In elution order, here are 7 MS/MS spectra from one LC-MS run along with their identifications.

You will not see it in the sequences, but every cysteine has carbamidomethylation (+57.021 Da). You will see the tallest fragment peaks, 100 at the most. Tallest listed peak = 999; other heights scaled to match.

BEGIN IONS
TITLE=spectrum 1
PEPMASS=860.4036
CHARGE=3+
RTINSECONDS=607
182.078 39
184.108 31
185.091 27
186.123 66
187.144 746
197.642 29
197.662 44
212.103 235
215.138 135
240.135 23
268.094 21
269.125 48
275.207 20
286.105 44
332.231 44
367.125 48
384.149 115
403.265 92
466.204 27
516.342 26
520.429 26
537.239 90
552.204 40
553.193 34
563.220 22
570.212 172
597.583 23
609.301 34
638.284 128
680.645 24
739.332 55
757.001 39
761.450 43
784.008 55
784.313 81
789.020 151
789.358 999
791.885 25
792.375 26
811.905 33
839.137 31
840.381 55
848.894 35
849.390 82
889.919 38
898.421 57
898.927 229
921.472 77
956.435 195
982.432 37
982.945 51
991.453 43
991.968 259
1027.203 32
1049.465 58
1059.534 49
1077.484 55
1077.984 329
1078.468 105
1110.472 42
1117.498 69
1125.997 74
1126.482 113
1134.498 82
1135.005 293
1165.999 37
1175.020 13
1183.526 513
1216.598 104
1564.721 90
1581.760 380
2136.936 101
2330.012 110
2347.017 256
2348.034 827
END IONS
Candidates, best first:
1) TIPNGDADVDGNGHGTHCSGTIAGKK: very strong
From protein: Uncharacterized protein (SMACR_01351, A0A8S8ZR45)
Organism: Sordaria macrospora
Matched peaks: 187.144 (a(2)), 215.138 (b(2)), 269.125 (int PNG), 275.207 (y(2)), 332.231 (y(3)), 384.149 (int PNGD), 403.265 (y(4)), 516.342 (y(5)), 570.212 (int PNGDAD), 761.450 (y(8)), 789.020 (y(24)^3+), 840.381 (y(17)-17^2+), 848.894 (y(17)^2+), 889.919 (y(18)-17^2+), 898.421 (y(18)^2+), 921.472 (y(9)), 982.945 (y(20)-17^2+), 991.453 (y(20)^2+), 1077.484 (y(22)^2+), 1125.997 (y(23)-17^2+), 1134.498 (y(23)^2+), 1216.598 (y(12)), 1564.721 (y(16)-17), 1581.760 (y(16)), 2136.936 (y(22)-17), 2347.017 (y(24)-18), 2348.034 (y(24)-17)

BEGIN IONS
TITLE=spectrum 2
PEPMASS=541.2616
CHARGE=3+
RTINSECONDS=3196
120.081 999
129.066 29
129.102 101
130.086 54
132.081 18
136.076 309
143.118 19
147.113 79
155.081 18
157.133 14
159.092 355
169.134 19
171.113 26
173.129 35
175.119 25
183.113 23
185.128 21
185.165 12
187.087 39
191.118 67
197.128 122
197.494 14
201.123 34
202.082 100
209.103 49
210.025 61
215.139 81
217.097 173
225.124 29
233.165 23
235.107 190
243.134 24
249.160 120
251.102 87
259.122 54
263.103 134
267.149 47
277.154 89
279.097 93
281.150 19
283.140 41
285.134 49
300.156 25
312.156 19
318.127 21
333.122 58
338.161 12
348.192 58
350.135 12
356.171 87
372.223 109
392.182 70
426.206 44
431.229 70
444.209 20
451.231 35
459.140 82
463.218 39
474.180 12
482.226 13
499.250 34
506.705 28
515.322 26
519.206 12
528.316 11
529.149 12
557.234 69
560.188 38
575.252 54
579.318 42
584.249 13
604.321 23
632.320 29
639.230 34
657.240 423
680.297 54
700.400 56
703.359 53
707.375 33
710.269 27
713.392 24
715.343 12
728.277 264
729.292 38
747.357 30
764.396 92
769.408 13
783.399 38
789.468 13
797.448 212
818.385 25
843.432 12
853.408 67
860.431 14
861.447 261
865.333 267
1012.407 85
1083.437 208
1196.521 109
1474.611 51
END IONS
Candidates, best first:
1) EISNMWPGQAM[+15.9949]TLK: very strong
From protein: PABS domain-containing protein (SMACR_06606, A0A8S8ZQ55)
Organism: Sordaria macrospora
Matched peaks: 129.102 (y(1)-18), 130.086 (y(1)-17), 147.113 (y(1)), 159.092 (immonium W), 215.139 (a(2)), 225.124 (b(2)-18), 243.134 (b(2)), 312.156 (b(3)-18), 431.229 (y(8)^2+), 444.209 (b(4)), 515.322 (y(5)-64), 557.234 (b(5)-18), 575.252 (b(5)), 579.318 (y(5)), 700.400 (y(7)-64), 707.375 (y(6)), 764.396 (y(7)), 797.448 (y(8)-64), 843.432 (y(8)-18), 861.447 (y(8))
Probably mixed in: ISAYDVIM[+15.9949]ANGVPQK, charge 3, m/z 541.28; its peaks: 201.123 (b(2)), 372.223 (y(3)), 528.316 (y(5)), 713.392 (y(7)), 860.431 (y(8))

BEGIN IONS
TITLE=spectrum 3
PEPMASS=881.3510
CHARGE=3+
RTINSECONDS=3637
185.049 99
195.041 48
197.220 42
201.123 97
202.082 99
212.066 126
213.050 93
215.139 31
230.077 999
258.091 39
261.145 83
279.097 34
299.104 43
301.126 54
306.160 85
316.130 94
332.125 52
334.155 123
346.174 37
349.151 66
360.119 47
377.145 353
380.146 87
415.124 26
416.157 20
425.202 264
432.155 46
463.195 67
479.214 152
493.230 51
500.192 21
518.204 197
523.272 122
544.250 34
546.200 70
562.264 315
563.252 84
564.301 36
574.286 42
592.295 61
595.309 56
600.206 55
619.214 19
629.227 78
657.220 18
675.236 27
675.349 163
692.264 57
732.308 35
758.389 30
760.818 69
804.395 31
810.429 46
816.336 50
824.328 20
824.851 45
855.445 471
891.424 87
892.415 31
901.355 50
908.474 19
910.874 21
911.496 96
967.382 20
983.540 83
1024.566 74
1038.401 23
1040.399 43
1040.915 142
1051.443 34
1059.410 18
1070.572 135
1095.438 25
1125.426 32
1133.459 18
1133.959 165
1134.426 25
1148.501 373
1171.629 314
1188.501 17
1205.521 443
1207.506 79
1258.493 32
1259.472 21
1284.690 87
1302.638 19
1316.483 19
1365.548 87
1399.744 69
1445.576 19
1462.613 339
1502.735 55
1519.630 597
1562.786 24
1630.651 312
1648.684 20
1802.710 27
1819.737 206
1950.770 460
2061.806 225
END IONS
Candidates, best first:
1) DNFWEMGDQGPCGPCSEIHYDK: very strong
From protein: Alanine--tRNA ligase (ALA1, A0A8S8ZG11)
Organism: Sordaria macrospora
Matched peaks: 202.082 (a(2)), 212.066 (b(2)-18), 213.050 (b(2)-17), 230.077 (b(2)), 258.091 (int PC), 279.097 (int YD), 306.160 (int FW-28), 316.130 (int WE), 334.155 (int FW), 349.151 (a(3)), 360.119 (b(3)-17), 377.145 (b(3)), 416.157 (int HYD), 425.202 (y(3)), 432.155 (int MGDQ), 463.195 (int FWE), 544.250 (y(4)-18), 546.200 (b(4)-17), 562.264 (y(4)), 675.236 (b(5)-17), 675.349 (y(5)), 692.264 (b(5)), 804.395 (y(6)), 891.424 (y(7)), 901.355 (y(16)-18^2+), 967.382 (y(17)-17^2+), 1040.399 (y(18)^2+), 1051.443 (y(8)), 1133.459 (y(19)^2+), 1148.501 (y(9)), 1188.501 (y(10)-17), 1205.521 (y(10)), 1259.472 (b(11)-18), 1365.548 (y(11)), 1445.576 (y(12)-17), 1462.613 (y(12)), 1519.630 (y(13)), 1630.651 (y(14)-17), 1802.710 (y(16)-17), 1819.737 (y(16)), 1950.770 (y(17)), 2061.806 (y(18)-18)
Probably mixed in: VTYDITSKPPGTIELE, charge 2, m/z 881.96; its peaks: 201.123 (b(2)), 261.145 (y(2)), 479.214 (b(4)), 592.295 (b(5)), 758.389 (y(7)), 855.445 (y(8)), 908.474 (b(8)), 983.540 (y(9)), 1070.572 (y(10)), 1562.786 (y(14))

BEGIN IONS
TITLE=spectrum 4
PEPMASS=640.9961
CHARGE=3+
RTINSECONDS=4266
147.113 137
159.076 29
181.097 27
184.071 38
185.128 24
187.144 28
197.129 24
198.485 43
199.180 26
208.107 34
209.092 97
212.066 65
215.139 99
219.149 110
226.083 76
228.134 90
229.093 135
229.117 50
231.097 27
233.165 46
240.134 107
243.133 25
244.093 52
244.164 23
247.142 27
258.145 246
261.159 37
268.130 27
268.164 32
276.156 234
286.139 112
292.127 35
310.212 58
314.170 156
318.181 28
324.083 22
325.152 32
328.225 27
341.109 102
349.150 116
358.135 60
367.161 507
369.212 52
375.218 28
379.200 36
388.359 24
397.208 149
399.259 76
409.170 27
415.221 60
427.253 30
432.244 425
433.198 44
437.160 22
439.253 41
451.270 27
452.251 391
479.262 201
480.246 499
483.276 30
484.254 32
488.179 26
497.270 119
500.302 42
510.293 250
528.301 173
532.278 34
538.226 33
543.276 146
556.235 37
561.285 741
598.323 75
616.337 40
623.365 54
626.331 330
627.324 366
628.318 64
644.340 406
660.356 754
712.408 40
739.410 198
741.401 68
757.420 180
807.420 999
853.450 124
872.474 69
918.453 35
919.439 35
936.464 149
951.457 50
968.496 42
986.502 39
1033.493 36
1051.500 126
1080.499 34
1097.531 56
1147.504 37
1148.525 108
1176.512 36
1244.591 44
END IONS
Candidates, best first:
1) QPTGLFINNEFVEGVEK: very strong
From protein: Aldehyde dehydrogenase (SMACR_08869, A0A8S8ZEQ2)
Organism: Sordaria macrospora
Matched peaks: 147.113 (y(1)), 159.076 (int TG), 208.107 (b(2)-18), 209.092 (b(2)-17), 219.149 (int FV-28), 226.083 (int NE-18), 228.134 (int IN), 229.093 (int NN), 229.117 (int VE), 233.165 (int LF-28), 244.093 (int NE), 247.142 (int FV), 258.145 (y(2)-18), 261.159 (int LF), 268.130 (int VEG-18), 276.156 (y(2)), 286.139 (int VEG), 318.181 (int GLF), 358.135 (int NNE), 367.161 (b(4)-17), 369.212 (int PTGL), 375.218 (y(3)), 415.221 (y(4)-17), 432.244 (y(4)), 479.262 (b(5)-18), 480.246 (b(5)-17), 497.270 (b(5)), 543.276 (y(5)-18), 561.285 (y(5)), 626.331 (b(6)-18), 644.340 (b(6)), 660.356 (y(6)), 739.410 (b(7)-18), 757.420 (b(7)), 807.420 (y(7)), 853.450 (b(8)-18), 918.453 (y(8)-18), 919.439 (y(8)-17), 936.464 (y(8)), 1033.493 (y(9)-17), 1097.531 (b(10)-17), 1244.591 (b(11)-17)

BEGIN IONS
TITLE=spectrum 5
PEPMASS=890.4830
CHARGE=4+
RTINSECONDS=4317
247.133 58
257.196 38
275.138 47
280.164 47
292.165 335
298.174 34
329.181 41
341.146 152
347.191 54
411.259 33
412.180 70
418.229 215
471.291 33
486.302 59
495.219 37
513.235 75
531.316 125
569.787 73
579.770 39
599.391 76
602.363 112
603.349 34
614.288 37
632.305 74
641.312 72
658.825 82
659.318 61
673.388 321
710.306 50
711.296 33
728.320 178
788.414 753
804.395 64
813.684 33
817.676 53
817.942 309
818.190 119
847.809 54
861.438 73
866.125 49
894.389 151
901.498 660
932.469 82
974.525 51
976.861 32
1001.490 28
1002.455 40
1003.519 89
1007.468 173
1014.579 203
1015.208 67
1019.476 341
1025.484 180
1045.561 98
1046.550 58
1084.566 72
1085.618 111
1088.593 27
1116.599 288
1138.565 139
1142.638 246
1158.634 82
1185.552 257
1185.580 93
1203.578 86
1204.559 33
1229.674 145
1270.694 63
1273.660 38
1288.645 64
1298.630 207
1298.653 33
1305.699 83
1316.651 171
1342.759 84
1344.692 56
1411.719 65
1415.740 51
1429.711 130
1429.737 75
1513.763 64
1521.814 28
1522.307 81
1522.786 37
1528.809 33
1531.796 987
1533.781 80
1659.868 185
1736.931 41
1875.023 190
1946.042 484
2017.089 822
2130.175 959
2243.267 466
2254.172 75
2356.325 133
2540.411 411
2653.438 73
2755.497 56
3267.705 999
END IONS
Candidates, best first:
1) YKPQDATTNPSLILAASKKPEYGALLDAAIAEAK: very strong
From protein: Transaldolase (SMACR_05032, A0A8S9A325)
Organism: Sordaria macrospora
Matched peaks: 257.196 (int KK), 275.138 (b(2)-17), 280.164 (int PSL-18), 292.165 (b(2)), 298.174 (int PSL), 329.181 (y(3)-18), 341.146 (int PQD), 347.191 (y(3)), 411.259 (int PSLI), 412.180 (int PQDA), 418.229 (y(4)), 531.316 (y(5)), 614.288 (b(5)-18), 632.305 (b(5)), 658.825 (b(12)^2+), 673.388 (y(7)), 788.414 (y(8)), 804.395 (b(7)), 901.498 (y(9)), 1002.455 (b(9)-17), 1014.579 (y(10)), 1019.476 (b(9)), 1085.618 (y(11)), 1142.638 (y(12)), 1185.552 (b(11)-18), 1203.578 (b(11)), 1288.645 (a(12)), 1298.630 (b(12)-18), 1305.699 (y(13)), 1316.651 (b(12)), 1411.719 (b(13)-18), 1429.737 (b(13)), 1513.763 (y(15)-18), 1521.814 (y(30)^2+), 1522.307 (y(30)^2+ 13C), 1531.796 (y(15)), 1659.868 (y(16)), 1875.023 (y(18)), 1946.042 (y(19)), 2017.089 (y(20)), 2130.175 (y(21)), 2243.267 (y(22)), 2254.172 (b(21)), 2356.325 (y(23)), 2540.411 (y(25)), 2755.497 (y(27)), 3267.705 (y(32))

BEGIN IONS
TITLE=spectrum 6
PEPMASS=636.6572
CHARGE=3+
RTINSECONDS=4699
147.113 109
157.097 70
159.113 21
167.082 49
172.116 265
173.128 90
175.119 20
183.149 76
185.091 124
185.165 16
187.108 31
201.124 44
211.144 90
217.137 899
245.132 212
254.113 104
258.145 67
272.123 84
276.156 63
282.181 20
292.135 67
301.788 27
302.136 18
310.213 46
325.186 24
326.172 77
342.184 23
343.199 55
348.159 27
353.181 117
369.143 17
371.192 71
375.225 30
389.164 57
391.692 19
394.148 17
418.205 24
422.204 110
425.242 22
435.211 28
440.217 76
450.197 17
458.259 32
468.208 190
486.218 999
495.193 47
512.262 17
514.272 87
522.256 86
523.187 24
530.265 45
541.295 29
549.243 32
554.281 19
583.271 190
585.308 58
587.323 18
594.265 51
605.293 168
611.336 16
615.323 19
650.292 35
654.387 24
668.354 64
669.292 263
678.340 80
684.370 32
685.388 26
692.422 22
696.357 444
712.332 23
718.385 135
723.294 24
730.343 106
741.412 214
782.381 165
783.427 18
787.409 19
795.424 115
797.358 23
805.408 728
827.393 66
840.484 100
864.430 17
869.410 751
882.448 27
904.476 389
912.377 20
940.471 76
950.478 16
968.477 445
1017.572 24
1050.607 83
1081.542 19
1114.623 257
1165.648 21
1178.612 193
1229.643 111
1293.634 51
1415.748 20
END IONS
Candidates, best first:
1) MLPSSVDPLVSLM[+15.9949]M[+15.9949]VEK: very strong
From protein: 26S proteasome regulatory subunit 8 homolog (SMACR_04125, A0A8S8ZHT0)
Organism: Sordaria macrospora
Matched peaks: 147.113 (y(1)), 217.137 (a(2)), 245.132 (b(2)), 254.113 (int PSS-18), 258.145 (y(2)-18), 272.123 (int PSS), 276.156 (y(2)), 302.136 (int SVD), 310.213 (int PLV), 326.172 (int DPL), 342.184 (b(3)), 348.159 (int SLM[+15.9949]), 371.192 (int PSSV), 375.225 (y(3)), 389.164 (int SSVD), 391.692 (y(6)^2+), 394.148 (int M[+15.9949]M[+15.9949]V), 425.242 (int VDPL), 435.211 (y(7)^2+), 458.259 (y(4)-64), 486.218 (int PSSVD), 495.193 (int SLM[+15.9949]M[+15.9949]), 522.256 (y(4)), 523.187 (int M[+15.9949]M[+15.9949]VE), 541.295 (y(9)^2+), 583.271 (int PSSVDP), 587.323 (a(6)), 605.293 (y(5)-64), 615.323 (b(6)), 669.292 (y(5)), 712.332 (b(7)-18), 730.343 (b(7)), 782.381 (y(6)), 805.408 (y(7)-64), 827.393 (b(8)), 869.410 (y(7)), 904.476 (y(8)-64), 940.471 (b(9)), 950.478 (y(8)-18), 968.477 (y(8)), 1081.542 (y(9)), 1114.623 (y(10)-64), 1178.612 (y(10)), 1229.643 (y(11)-64), 1293.634 (y(11)), 1415.748 (y(13)-64)

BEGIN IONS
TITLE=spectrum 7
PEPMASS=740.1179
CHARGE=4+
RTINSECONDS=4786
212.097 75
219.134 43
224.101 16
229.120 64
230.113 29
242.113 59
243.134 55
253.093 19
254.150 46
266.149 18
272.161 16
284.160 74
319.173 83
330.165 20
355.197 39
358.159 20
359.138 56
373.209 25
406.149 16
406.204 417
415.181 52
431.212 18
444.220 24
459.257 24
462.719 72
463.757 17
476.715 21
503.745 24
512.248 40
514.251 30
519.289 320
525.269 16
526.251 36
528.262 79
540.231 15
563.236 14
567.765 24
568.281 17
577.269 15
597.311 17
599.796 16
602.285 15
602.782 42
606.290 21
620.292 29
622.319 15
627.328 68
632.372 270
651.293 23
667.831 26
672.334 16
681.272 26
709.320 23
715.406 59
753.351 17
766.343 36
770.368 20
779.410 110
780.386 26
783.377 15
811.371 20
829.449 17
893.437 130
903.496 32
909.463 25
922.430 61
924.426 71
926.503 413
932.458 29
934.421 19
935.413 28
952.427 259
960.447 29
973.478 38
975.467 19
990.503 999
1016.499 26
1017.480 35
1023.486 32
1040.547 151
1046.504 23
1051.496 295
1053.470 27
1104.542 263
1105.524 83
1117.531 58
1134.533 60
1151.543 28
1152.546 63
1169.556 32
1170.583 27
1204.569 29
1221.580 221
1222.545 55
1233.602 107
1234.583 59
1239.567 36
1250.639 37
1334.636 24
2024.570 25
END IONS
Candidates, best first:
1) GTLEGHNGWVTSLATSLENPNM[+15.9949]LLSGSR: very strong
From protein: Guanine nucleotide-binding protein subunit beta-like protein (SMACR_07639, A0A8S9A073)
Organism: Sordaria macrospora
Matched peaks: 243.134 (int LE), 254.150 (b(3)-18), 272.161 (b(3)), 319.173 (y(3)), 330.165 (int SLE), 359.138 (int PNM[+15.9949]), 373.209 (int TSLA), 406.204 (y(4)), 431.212 (int TSLE), 444.220 (int GWVT), 476.715 (b(9)^2+), 519.289 (y(5)), 526.251 (b(10)^2+), 567.765 (b(11)-18^2+), 577.269 (b(6)-18), 620.292 (b(12)^2+), 632.372 (y(6)), 667.831 (b(13)-18^2+), 672.334 (int PNM[+15.9949]LLS), 709.320 (b(7)), 715.406 (y(7)-64), 766.343 (b(8)), 779.410 (y(7)), 829.449 (y(8)-64), 893.437 (y(8)), 924.426 (a(9)), 926.503 (y(9)-64), 934.421 (b(9)-18), 935.413 (b(9)-17), 952.427 (b(9)), 973.478 (y(9)-17), 975.467 (b(19)-18^2+), 990.503 (y(9)), 1040.547 (y(10)-64), 1051.496 (b(10)), 1104.542 (y(10)), 1134.533 (b(11)-18), 1152.546 (b(11)), 1221.580 (b(12)-18), 1222.545 (b(12)-17), 1233.602 (y(11)), 1239.567 (b(12)), 1250.639 (y(23)^2+), 1334.636 (b(13)-18)

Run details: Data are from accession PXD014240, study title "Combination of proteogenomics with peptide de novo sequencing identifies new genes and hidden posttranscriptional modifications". The analysed material came from Sordaria macrospora. The sample: strain: R19027 (wild type); genotype: wild type; genome: PRJNA391581; material: mycelium; time: 7 days; medium: BMM liquid medium; method: trypsin digestion, pH 8. The enzyme used for digestion was trypsin.